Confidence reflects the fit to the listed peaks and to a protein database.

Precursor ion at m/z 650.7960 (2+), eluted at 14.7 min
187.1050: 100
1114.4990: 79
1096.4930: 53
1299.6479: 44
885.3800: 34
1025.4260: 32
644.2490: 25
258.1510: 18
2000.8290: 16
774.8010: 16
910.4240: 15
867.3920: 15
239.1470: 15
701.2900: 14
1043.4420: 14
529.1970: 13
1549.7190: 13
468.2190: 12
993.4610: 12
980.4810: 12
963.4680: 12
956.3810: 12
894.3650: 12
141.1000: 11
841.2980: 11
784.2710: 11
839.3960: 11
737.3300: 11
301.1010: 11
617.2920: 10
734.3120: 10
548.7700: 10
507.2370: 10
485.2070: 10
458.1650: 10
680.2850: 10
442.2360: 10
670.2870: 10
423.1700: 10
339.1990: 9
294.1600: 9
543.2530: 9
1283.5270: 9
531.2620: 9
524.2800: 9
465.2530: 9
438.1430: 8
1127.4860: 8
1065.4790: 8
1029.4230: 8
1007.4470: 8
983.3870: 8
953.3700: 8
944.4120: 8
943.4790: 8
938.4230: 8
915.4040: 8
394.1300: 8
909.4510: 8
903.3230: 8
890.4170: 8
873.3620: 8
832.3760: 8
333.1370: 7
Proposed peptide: ALGPAGCEADASAPA (90%)
Formula: C53H85N15O21S | Calculated monoisotopic mass: 1299.5765 Da | Precursor error: +0.7 ppm | Matched intensity: 43% | Bond coverage: 6 of 14 | Protein: Agrin (AGRN, O00468) | Measured neutral mass: 1299.577 Da
Peak labels: y2 (187.11), b13 (1114.50), b13-H2O (1096.49), b10 (885.38), b12-H2O (1025.43), y3 (258.15), b10-H2O (867.39), b12 (1043.44), b11 (956.38), internal PAGCE (458.17), b4 (339.20), y6 (531.26), y11-H2O (944.41), b11-H2O (938.42), y10-H2O (873.36)

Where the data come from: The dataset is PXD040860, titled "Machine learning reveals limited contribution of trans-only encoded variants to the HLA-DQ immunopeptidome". Sample species: Homo sapiens. Experimental condition: run type: fraction series; strain: IHW09052; material: HLA-homozygous B lymphoblastoid cells; medium: RPMI with 15% fetal bovine serum and sodium pyruvate; extract: HLA-DQ-bound peptides (SPVL3 antibody affinity eluate); fraction: RP-HPLC fraction 18. These peptides were analyzed without prior protease digestion. The mass spectrometer was TripleTOF 5600.